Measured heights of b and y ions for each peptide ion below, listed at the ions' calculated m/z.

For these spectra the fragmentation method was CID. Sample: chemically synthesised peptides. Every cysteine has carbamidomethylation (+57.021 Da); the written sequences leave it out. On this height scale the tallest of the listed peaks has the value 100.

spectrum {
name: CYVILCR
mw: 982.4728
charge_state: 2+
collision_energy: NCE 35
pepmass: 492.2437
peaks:
1. 175.1190,"1.9" y1
2. 281.1625,"0.3" y4^2
3. 324.1013,"39.6" b2
4. 330.6967,"0.8" y5^2
5. 335.1496,"16.0" y2
6. 412.2284,"0.4" y6^2
7. 423.1697,"57.7" b3
8. 448.2337,"47.1" y3
9. 536.2537,"14.4" b4
10. 561.3177,"81.3" y4
11. 649.3378,"5.2" b5
12. 660.3862,"100.0" y5
13. 809.3685,"2.5" b6
14. 823.4495,"2.4" y6
}

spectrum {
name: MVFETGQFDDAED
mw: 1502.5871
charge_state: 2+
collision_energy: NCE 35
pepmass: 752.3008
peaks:
1. 231.1162,"3.1" b2
2. 263.0874,"5.9" y2
3. 334.1245,"3.4" y3
4. 378.1846,"17.3" b3
5. 449.1514,"9.4" y4
6. 507.2272,"43.6" b4
7. 564.1784,"27.7" y5
8. 608.2748,"28.0" b5
9. 665.2963,"12.5" b6
10. 711.2468,"100.0" y6
11. 793.3549,"75.0" b7
12. 839.3054,"6.0" y7
13. 896.3268,"27.3" y8
14. 940.4233,"51.9" b8
15. 997.3745,"58.9" y9
16. 1055.4503,"21.4" b9
17. 1126.4171,"30.7" y10
18. 1170.4772,"20.8" b10
19. 1241.5143,"40.3" b11
20. 1273.4855,"2.5" y11
21. 1370.5569,"9.0" b12
22. 1372.5540,"6.2" y12
}

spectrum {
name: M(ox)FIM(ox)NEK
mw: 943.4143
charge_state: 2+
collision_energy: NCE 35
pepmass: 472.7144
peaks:
1. 147.1128,"2.1" y1
2. 269.1205,"0.1" y4^2
3. 276.1554,"3.5" y2
4. 295.1111,"34.2" b2
5. 325.6625,"4.7" y5^2
6. 390.1983,"15.0" y3
7. 399.1967,"3.2" y6^2
8. 408.1952,"37.3" b3
9. 537.2337,"66.3" y4
10. 555.2305,"6.4" b4
11. 650.3178,"100.0" y5
12. 669.2735,"1.9" b5
13. 797.3862,"12.4" y6
14. 798.3161,"9.4" b6
}

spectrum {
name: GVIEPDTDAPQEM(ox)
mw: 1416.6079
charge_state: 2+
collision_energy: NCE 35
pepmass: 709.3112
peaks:
1. 270.1812,"9.2" b3
2. 295.0958,"2.8" y2
3. 399.2238,"39.5" b4
4. 423.1544,"1.9" y3
5. 496.2766,"2.1" b5
6. 520.2072,"67.6" y4
7. 591.2443,"19.2" y5
8. 611.3035,"5.3" b6
9. 807.3189,"4.1" y7
10. 827.3781,"16.9" b8
11. 898.4153,"45.8" b9
12. 922.3458,"1.1" y8
13. 995.4680,"1.1" b10
14. 1019.3986,"100.0" y9
15. 1123.5266,"6.4" b11
16. 1148.4412,"17.7" y10
17. 1252.5692,"7.1" b12
18. 1261.5253,"0.3" y11
}

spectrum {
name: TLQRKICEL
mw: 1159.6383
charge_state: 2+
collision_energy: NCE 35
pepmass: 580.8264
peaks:
1. 215.1390,"10.1" b2
2. 250.1530,"0.4" b4^2
3. 261.1445,"1.6" y2
4. 314.2005,"0.6" b5^2
5. 343.1976,"2.2" b3
6. 370.7425,"4.8" b6^2
7. 409.7313,"1.2" y6^2
8. 421.1751,"35.5" y3
9. 450.7578,"32.3" b7^2
10. 473.7606,"24.7" y7^2
11. 499.2987,"16.4" b4
12. 515.2791,"43.3" b8^2
13. 530.3026,"15.0" y8^2
14. 534.2592,"4.8" y4
15. 627.3937,"40.6" b5
16. 662.3542,"10.1" y5
17. 740.4777,"100.0" b6
18. 818.4553,"15.4" y6
19. 900.5084,"6.7" b7
20. 946.5139,"27.1" y7
21. 1029.5510,"1.2" b8
22. 1059.5979,"0.4" y8
}

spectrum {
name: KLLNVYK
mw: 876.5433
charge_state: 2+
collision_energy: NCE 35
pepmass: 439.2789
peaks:
1. 147.1128,"8.1" y1
2. 235.1603,"0.1" b4^2
3. 242.1863,"3.4" b2
4. 310.1761,"9.8" y2
5. 318.6894,"0.1" y5^2
6. 355.2704,"2.3" b3
7. 366.2262,"0.3" b6^2
8. 375.2314,"0.7" y6^2
9. 409.2445,"3.1" y3
10. 469.3133,"0.9" b4
11. 523.2875,"9.7" y4
12. 568.3817,"9.1" b5
13. 636.3715,"64.7" y5
14. 731.4450,"24.5" b6
15. 749.4556,"100.0" y6
}

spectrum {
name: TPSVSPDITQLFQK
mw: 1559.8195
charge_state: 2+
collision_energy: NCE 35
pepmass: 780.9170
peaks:
1. 275.1714,"1.6" y2
2. 286.1397,"2.1" b3
3. 385.2082,"7.0" b4
4. 422.2398,"7.3" y3
5. 439.2607,"0.1" y7^2
6. 472.2402,"13.3" b5
7. 496.7742,"0.3" y8^2
8. 535.3239,"5.4" y4
9. 545.3006,"10.8" y9^2
10. 569.2930,"0.5" b6
11. 588.8166,"11.0" y10^2
12. 638.3508,"0.3" y11^2
13. 663.3824,"5.0" y5
14. 681.8668,"3.7" y12^2
15. 684.3199,"4.5" b7
16. 730.3932,"18.1" y13^2
17. 764.4301,"18.5" y6
18. 797.4039,"2.7" b8
19. 877.5142,"9.6" y7
20. 898.4517,"1.4" b9
21. 992.5411,"4.2" y8
22. 1026.5103,"3.5" b10
23. 1089.5939,"100.0" y9
24. 1139.5942,"6.0" b11
25. 1176.6259,"93.3" y10
26. 1275.6943,"9.2" y11
27. 1286.6627,"3.8" b12
28. 1362.7263,"12.0" y12
29. 1414.7213,"2.7" b13
30. 1459.7792,"0.1" y13
}

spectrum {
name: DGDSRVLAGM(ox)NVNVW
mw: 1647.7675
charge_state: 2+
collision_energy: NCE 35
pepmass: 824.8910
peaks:
1. 288.0826,"0.1" b3
2. 304.1656,"1.9" y2
3. 375.1147,"0.1" b4
4. 407.7063,"0.1" b8^2
5. 418.2085,"2.5" y3
6. 436.2170,"0.1" b9^2
7. 517.2769,"0.6" y4
8. 531.2158,"2.0" b5
9. 566.7562,"0.1" b11^2
10. 616.2904,"2.9" b12^2
11. 630.2842,"4.3" b6
12. 631.3198,"8.5" y5
13. 637.8373,"0.1" y11^2
14. 673.3119,"8.3" b13^2
15. 681.3533,"1.8" y12^2
16. 722.8461,"100.0" b14^2
17. 738.8668,"0.4" y13^2
18. 743.3682,"17.2" b7
19. 767.3776,"0.4" y14^2
20. 778.3552,"1.0" y6
21. 814.4053,"12.1" b8
22. 835.3767,"3.0" y7
23. 871.4268,"1.6" b9
24. 906.4138,"11.4" y8
25. 1018.4622,"8.2" b10
26. 1019.4979,"5.5" y9
27. 1118.5663,"1.6" y10
28. 1132.5051,"2.2" b11
29. 1231.5736,"13.0" b12
30. 1274.6674,"0.2" y11
31. 1345.6165,"5.7" b13
32. 1444.6849,"1.5" b14
}

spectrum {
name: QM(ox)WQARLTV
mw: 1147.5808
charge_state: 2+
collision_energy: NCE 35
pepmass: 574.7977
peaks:
1. 219.1339,"15.7" y2
2. 276.1013,"9.8" b2
3. 280.1818,"0.1" y5^2
4. 332.2180,"4.9" y3
5. 344.2110,"4.6" y6^2
6. 409.1923,"5.1" b6^2
7. 437.2507,"14.6" y7^2
8. 462.1806,"9.4" b3
9. 465.7343,"16.2" b7^2
10. 488.3191,"39.4" y4
11. 516.2582,"100.0" b8^2
12. 559.3562,"49.1" y5
13. 590.2391,"1.9" b4
14. 661.2762,"4.2" b5
15. 687.4148,"19.0" y6
16. 817.3774,"6.6" b6
17. 873.4941,"31.8" y7
18. 930.4614,"9.9" b7
19. 1020.5295,"0.8" y8
20. 1031.5092,"1.2" b8
}

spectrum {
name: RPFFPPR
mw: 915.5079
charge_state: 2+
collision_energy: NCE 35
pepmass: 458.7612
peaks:
1. 175.1190,"16.5" y1
2. 254.1611,"6.9" b2
3. 272.1717,"2.3" y2
4. 274.6526,"1.2" b4^2
5. 323.1790,"3.6" b5^2
6. 332.1843,"0.8" y5^2
7. 369.2245,"16.7" y3
8. 371.7054,"3.5" b6^2
9. 380.7107,"29.9" y6^2
10. 401.2296,"14.2" b3
11. 516.2929,"15.7" y4
12. 548.2980,"59.9" b4
13. 645.3508,"7.2" b5
14. 663.3613,"16.7" y5
15. 742.4035,"13.7" b6
16. 760.4141,"100.0" y6
}

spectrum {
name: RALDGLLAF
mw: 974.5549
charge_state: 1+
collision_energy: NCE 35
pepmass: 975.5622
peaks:
1. 341.2296,"5.0" b3
2. 456.2565,"100.0" b4
3. 513.2780,"1.9" b5
4. 520.3130,"0.8" y5
5. 626.3621,"2.5" b6
6. 739.4461,"8.4" b7
7. 748.4240,"0.2" y7
8. 810.4832,"22.4" b8
}

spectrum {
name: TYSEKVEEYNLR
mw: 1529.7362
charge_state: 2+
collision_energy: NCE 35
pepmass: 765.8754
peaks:
1. 265.1183,"5.2" b2
2. 288.2030,"1.2" y2
3. 352.1503,"2.4" b3
4. 402.2459,"6.7" y3
5. 412.2009,"0.1" y6^2
6. 419.2031,"0.5" b7^2
7. 461.7351,"0.4" y7^2
8. 481.1929,"6.3" b4
9. 483.7244,"0.1" b8^2
10. 525.7825,"11.6" y8^2
11. 565.2560,"29.4" b9^2
12. 565.3093,"29.4" y4
13. 590.3038,"5.9" y9^2
14. 609.2878,"9.3" b5
15. 633.8199,"60.9" y10^2
16. 694.3519,"32.6" y5
17. 708.3563,"33.9" b6
18. 715.3515,"6.3" y11^2
19. 823.3945,"96.5" y6
20. 837.3989,"12.8" b7
21. 922.4629,"100.0" y7
22. 966.4415,"14.1" b8
23. 1050.5579,"31.9" y8
24. 1129.5048,"4.0" b9
25. 1179.6005,"10.7" y9
26. 1243.5477,"1.8" b10
27. 1266.6324,"19.6" y10
28. 1356.6318,"2.6" b11
}

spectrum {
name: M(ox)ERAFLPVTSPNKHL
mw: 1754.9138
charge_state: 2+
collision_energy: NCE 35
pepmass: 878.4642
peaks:
1. 269.1608,"27.5" y2
2. 277.0853,"0.5" b2
3. 397.2558,"5.7" y3
4. 431.2180,"1.1" b7^2
5. 433.1864,"4.2" b3
6. 448.2534,"0.3" y8^2
7. 480.7522,"1.4" b8^2
8. 504.2235,"3.1" b4
9. 511.2987,"5.0" y4
10. 531.2761,"1.4" b9^2
11. 553.3218,"0.5" y10^2
12. 608.3515,"41.2" y5
13. 623.3184,"2.5" b11^2
14. 651.2919,"11.9" b5
15. 662.3746,"1.7" y12^2
16. 695.3835,"32.9" y6
17. 740.4252,"37.1" y13^2
18. 744.3874,"6.9" b13^2
19. 764.3760,"96.2" b6
20. 796.4312,"30.5" y7
21. 812.9169,"39.6" b14^2
22. 861.4287,"23.3" b7
23. 895.4996,"2.5" y8
24. 960.4971,"44.4" b8
25. 992.5524,"94.2" y9
26. 1061.5448,"42.1" b9
27. 1105.6365,"13.6" y10
28. 1148.5769,"73.7" b10
29. 1245.6296,"1.1" b11
30. 1252.7048,"4.1" y11
31. 1323.7419,"7.1" y12
32. 1359.6726,"16.4" b12
33. 1479.8430,"0.2" y13
34. 1487.7675,"100.0" b13
}